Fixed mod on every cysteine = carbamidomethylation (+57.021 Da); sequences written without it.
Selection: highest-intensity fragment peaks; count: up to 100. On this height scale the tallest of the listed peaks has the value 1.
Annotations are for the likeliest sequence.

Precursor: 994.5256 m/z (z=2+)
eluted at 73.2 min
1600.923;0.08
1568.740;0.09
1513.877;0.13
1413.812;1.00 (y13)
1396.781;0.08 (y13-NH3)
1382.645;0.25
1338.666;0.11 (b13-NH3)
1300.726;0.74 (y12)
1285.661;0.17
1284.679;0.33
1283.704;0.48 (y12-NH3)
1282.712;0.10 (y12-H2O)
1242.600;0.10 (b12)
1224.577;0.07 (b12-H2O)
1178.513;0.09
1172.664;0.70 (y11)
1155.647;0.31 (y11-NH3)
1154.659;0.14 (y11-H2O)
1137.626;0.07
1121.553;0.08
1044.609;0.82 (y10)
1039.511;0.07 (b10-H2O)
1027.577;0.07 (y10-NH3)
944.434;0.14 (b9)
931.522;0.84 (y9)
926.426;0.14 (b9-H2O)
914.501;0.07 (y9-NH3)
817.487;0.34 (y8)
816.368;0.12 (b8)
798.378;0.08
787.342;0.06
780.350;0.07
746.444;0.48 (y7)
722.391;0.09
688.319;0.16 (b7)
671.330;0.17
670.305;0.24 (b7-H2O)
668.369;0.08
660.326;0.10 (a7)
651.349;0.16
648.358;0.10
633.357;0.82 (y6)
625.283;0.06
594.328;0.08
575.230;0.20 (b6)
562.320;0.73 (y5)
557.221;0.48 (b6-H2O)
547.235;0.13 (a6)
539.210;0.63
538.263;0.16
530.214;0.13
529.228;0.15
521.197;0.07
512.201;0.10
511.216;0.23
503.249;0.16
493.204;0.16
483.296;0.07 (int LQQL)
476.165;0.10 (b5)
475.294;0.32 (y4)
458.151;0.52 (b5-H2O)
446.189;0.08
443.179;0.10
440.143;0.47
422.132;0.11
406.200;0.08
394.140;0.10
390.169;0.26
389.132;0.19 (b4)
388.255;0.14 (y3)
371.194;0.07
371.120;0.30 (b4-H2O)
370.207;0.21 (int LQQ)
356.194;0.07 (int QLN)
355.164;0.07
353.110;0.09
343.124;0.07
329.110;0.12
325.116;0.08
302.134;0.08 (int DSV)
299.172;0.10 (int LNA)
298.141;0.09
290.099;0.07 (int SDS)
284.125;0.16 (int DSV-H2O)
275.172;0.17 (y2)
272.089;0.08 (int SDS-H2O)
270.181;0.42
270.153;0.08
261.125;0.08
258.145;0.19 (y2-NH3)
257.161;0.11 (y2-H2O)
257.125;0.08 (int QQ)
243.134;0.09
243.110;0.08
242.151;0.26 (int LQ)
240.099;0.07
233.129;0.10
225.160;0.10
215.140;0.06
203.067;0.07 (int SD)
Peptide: EGSDSVLQQLNALASSLQK
P(correct): 99%
Mods: none
Calculated mass: 1987.0222 Da
Error: +7.3 ppm
Intensity explained: 65%
Bonds covered: 14 of 18
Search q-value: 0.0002
Precursor neutral mass: 1987.037 Da
Order not shown by the fragments: E1-D4, Q18-K19

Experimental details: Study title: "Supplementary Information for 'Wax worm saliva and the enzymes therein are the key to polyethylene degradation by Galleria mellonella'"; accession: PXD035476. The material is from Galleria mellonella. Sample details: material: saliva; time: larva; medium: beeswax. The protease used was trypsin. Spectra were acquired on Q Exactive HF.